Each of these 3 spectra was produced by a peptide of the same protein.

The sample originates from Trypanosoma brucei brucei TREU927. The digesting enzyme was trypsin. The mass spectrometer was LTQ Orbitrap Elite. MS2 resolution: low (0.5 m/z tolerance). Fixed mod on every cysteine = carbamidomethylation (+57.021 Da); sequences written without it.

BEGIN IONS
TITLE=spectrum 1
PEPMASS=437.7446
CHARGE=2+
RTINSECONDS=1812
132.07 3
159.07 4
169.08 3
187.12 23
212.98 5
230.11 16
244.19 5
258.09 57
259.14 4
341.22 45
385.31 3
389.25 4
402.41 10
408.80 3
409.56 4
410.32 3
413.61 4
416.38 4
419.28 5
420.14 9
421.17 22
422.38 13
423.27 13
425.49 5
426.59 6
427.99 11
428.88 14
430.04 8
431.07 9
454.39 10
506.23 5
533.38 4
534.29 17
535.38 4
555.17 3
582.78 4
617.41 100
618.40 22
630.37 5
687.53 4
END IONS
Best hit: AWYLPPK (0.99)
Assigned peaks:
  244.19 y2 +PK
  341.22 y3 +P
  454.39 y4 +L
  617.41 y5 +Y
  402.41 y6²⁺ +W
  258.09 b2 +AW
  421.17 b3 +Y
  534.29 b4 +L
  230.11 a2
  428.88 prec-H2O²⁺
  159.07 imm(W)
  535.38 b4 iso1
  618.40 y5 iso1

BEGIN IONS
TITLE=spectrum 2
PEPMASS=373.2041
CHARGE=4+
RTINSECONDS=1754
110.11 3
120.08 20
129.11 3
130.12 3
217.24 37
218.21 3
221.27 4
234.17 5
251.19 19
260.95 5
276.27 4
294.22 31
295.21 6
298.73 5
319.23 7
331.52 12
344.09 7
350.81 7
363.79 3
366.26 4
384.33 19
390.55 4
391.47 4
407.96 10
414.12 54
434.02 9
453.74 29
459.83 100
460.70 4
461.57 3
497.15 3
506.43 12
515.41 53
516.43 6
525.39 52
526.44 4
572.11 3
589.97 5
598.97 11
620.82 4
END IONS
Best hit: IHPLYRPDGFFK (0.99)
Assigned peaks:
  294.22 y2 +FK
  434.02 y7²⁺
  515.41 y8²⁺ +Y
  414.12 y10³⁺ +PL
  459.83 y11³⁺ +H
  251.19 b2 +IH
  331.52 b8³⁺
  525.39 b9²⁺ +G
  598.97 b10²⁺ +F
  129.11 y1-H2O
  130.12 y1-NH3
  506.43 y8-H2O²⁺
  453.74 y11-H2O³⁺
  110.11 imm(H)
  120.08 imm(F)

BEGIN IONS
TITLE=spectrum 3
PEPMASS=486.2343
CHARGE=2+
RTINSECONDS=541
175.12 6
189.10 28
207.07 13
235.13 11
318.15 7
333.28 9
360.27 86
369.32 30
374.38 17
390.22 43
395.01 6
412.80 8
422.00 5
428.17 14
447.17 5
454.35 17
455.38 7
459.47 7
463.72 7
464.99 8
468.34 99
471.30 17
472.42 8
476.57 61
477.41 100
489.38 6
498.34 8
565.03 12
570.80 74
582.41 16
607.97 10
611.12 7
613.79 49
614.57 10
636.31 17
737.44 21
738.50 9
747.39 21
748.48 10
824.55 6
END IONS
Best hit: FSTM(+15.99)VGGTR (0.99)
Assigned peaks:
  175.12 y1 +R
  333.28 y3 +GT
  390.22 y4 +G
  489.38 y5 +V
  636.31 y6 +M(+15.99)
  737.44 y7 +T
  369.32 y7²⁺
  824.55 y8 +S
  412.80 y8²⁺
  235.13 b2 +FS
  582.41 b5 +TM(+15.99)V
  471.30 y5-H2O
  360.27 y7-H2O²⁺
  318.15 b3-H2O
  207.07 a2
  477.41 prec-H2O²⁺
  738.50 y7 iso1

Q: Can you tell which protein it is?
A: Uncharacterized protein (Tb11.01.7140, Q381N5).

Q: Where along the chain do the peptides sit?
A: AWYLPPK (29-35), FSTMVGGTR (257-265), IHPLYRPDGFFK (266-277).

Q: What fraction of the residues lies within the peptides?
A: That is 28 of 283 residues, so 10%.